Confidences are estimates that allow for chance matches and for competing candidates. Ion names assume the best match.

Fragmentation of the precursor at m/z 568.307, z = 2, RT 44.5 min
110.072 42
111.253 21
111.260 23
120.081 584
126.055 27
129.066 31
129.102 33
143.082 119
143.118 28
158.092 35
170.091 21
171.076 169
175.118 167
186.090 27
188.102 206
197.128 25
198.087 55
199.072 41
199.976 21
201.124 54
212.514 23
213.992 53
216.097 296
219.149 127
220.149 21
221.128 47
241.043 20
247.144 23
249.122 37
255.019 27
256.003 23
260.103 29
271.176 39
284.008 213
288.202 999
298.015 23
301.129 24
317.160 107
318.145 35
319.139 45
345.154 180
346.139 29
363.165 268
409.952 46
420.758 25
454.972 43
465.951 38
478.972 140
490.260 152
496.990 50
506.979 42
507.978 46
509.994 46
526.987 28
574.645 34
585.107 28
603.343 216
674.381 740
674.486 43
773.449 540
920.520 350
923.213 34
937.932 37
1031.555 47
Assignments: 175.118 is y1 +R | 288.202 is y2 +L | 490.260 is y4 +SD | 603.343 is y5 +L | 674.381 is y6 +A | 773.449 is y7 +V | 920.520 is y8 +F | 216.097 is b2 +NT | 363.165 is b3 +F | 158.092 is y1-NH3 | 271.176 is y2-NH3 | 198.087 is b2-H2O | 199.072 is b2-NH3 | 345.154 is b3-H2O | 346.139 is b3-NH3 | 188.102 is a2 | 201.124 is internal-LS | 219.149 is internal-FV-CO | 221.128 is internal-TF-CO | 247.144 is internal-FV | 249.122 is internal-TF | 120.081 is Imm-F
First choice: NTFVALSDLR [confident]
Modified residues: none
Elemental formula: C50H82N14O16
Bond coverage: 7 of 9
Protein match: Large proline-rich protein BAG6 (BAG6, P46379)
Organism: Homo sapiens
Precursor neutral mass: 1134.599 Da
Order not shown by the fragments: N1-T2, S7-D8

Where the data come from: Sample origin: Homo sapiens. Fragmentation mode: HCD.